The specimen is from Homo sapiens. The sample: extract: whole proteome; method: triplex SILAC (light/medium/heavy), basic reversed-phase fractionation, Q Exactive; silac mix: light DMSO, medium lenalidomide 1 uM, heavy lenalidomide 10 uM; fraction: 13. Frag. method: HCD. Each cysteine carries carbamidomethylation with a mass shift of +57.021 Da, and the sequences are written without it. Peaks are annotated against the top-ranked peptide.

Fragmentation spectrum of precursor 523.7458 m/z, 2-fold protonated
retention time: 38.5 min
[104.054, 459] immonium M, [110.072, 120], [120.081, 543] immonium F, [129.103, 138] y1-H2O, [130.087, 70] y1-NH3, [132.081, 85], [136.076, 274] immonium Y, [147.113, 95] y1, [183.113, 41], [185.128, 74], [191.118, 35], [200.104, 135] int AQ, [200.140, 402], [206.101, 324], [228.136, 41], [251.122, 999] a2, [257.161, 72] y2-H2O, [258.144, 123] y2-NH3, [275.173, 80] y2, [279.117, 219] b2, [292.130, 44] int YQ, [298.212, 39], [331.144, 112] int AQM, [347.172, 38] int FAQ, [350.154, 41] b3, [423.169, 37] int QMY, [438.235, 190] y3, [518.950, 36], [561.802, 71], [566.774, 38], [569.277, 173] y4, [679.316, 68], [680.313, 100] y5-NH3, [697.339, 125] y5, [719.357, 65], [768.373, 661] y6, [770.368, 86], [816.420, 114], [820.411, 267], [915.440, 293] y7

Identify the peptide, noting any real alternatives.
MFAQMYQK (99%)

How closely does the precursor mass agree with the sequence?
The theoretical value, m/z 523.7435, yields a relative error of +4.3 ppm.

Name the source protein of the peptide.
Annexin A7 (ANXA7, P20073), residues 457 to 464.